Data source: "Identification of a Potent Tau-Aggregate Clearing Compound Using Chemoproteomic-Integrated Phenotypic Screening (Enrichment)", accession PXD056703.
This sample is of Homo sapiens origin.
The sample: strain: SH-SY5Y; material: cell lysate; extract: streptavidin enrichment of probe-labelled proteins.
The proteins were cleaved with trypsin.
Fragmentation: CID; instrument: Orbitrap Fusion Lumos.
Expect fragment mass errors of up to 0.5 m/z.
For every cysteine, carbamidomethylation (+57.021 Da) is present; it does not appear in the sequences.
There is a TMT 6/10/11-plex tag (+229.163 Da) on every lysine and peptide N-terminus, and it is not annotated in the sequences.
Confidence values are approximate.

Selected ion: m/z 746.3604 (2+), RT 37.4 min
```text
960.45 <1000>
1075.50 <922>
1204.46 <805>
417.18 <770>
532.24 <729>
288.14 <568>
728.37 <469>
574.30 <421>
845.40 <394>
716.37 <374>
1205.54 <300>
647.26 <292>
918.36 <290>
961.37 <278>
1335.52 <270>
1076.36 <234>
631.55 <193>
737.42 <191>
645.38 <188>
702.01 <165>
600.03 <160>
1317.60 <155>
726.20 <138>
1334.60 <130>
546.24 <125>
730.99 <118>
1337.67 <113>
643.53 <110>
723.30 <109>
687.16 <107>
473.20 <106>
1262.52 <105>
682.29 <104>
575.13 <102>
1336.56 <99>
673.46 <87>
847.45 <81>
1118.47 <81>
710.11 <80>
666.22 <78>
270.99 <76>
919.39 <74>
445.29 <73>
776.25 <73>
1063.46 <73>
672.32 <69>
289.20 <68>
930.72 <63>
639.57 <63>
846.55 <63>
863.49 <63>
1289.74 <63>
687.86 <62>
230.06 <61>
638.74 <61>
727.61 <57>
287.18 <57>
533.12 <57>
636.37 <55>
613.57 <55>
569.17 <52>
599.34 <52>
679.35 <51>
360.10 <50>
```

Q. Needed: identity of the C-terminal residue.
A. R, arginine.

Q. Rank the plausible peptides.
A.
#1 GSAEAAEDDEIR [confident]

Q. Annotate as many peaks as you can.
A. 287.18 is b1, 288.14 is y2, 417.18 is y3 or a3, 445.29 is b3, 532.24 is y4, 533.12 is y4 isotope, 546.24 is a4, 574.30 is b4, 575.13 is b4 isotope, 645.38 is b5, 647.26 is y5, 716.37 is b6, 737.42 is precursor-H2O++, 776.25 is y6, 845.40 is b7, 846.55 is b7 isotope, 847.45 is y7, 918.36 is y8, 919.39 is y8 isotope, 960.45 is b8, 961.37 is b8 isotope, 1075.50 is b9, 1076.36 is b9 isotope, 1118.47 is y10, 1204.46 is b10, 1205.54 is y11, 1317.60 is b11

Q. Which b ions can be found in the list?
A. b1, b3, b4, b5, b6, b7, b8, b9, b10 and b11.

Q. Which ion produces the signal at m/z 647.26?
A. The m/z 647.26 peak is y5, meaning the last 5 residues (DDEIR), charge 1+.

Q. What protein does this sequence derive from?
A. Protocadherin-16 (DCHS1, Q96JQ0), residues 3034 to 3045.